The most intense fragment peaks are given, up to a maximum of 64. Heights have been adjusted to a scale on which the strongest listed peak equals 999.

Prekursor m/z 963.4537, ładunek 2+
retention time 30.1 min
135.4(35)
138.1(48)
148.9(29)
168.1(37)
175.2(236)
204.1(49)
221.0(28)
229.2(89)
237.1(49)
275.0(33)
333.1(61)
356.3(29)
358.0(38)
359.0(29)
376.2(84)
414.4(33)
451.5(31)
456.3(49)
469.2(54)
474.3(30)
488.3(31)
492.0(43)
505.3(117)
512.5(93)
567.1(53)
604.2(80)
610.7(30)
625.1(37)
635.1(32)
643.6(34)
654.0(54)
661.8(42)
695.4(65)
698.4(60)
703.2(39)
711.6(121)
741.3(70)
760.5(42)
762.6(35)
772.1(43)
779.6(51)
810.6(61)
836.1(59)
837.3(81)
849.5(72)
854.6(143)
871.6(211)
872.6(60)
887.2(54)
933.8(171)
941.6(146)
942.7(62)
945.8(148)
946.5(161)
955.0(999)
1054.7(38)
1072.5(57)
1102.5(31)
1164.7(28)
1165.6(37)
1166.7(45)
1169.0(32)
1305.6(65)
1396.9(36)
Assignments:
y1	175.2
y4	512.5
y5	698.4
y6	854.6
y11++	711.6
y13++	849.5
b2	229.2
b3	376.2
b4	505.3
b5	604.2
b6	741.3
b9	1072.5
y10-NH3	1305.6
b4-NH3	488.3
Peptide call: NNFEVHSEDRWTHVR
Confidence: near certain, 99%
Competing matches: none in contention
Mods: none; Elemental formula: C83H120N28O26; Monoisotopic mass: 1924.8929 Da; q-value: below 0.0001; Protein: Probable allantoicase (alc, I7FL39); Position in protein: 138-152; Species: Mycolicibacterium smegmatis; Neutral mass: 1924.893 Da; Order not fixed by the main ion series: S7-D9, T12-V14

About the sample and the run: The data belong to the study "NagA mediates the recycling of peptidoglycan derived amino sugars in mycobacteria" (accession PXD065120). Species of origin: Mycolicibacterium smegmatis. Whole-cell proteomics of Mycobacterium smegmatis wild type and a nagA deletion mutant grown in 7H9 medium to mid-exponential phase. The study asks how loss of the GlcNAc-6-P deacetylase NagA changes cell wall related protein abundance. Sample details: material: whole cells; medium: Middlebrook 7H9; time: mid-exponential phase (OD600 0.8); genotype: nagA deletion mutant. Cleaved with trypsin. MS used: Orbitrap Fusion. Fragment masses are of low resolution, good to about 0.5 m/z.